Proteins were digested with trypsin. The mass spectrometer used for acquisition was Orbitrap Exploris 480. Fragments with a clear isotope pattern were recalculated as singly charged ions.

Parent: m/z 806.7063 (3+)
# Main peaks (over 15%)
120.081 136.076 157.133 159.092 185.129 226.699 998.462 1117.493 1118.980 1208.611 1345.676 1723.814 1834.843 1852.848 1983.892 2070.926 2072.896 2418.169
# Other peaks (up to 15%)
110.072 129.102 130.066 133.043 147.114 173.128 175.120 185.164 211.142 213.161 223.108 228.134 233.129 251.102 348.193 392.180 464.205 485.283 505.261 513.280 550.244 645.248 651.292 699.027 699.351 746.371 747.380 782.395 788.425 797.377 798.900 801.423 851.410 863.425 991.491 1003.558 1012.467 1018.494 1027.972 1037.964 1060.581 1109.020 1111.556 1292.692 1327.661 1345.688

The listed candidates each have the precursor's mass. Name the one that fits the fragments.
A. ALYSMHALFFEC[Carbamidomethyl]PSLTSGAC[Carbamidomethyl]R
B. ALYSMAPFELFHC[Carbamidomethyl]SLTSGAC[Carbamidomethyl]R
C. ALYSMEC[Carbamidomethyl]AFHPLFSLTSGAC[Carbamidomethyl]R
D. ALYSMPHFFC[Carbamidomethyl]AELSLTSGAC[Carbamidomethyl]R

C, namely ALYSMEC[Carbamidomethyl]AFHPLFSLTSGAC[Carbamidomethyl]R. b and y ion matches: 10 for A, 10 for B, 16 for C and 10 for D.

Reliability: secure
Annotation: H immonium (110.07); F immonium (120.08); C(cam) immonium (133.04); Y immonium (136.08); a2 (157.13); y1 (175.12); b2 (185.13); int YS-CO (223.11); int YS (251.10); b3 (348.19); y5 (550.24); y6 (651.29); y7-H2O (746.37); y14++ (782.40); y8 (851.41); y9 (998.46); y10 (1111.56); y19++ (1117.49); y11 (1208.61); y12-H2O (1327.66); y12 (1345.68); y15 (1723.81); y16-H2O (1834.84); y16 (1852.85); y17 (1983.89); y18 (2070.93)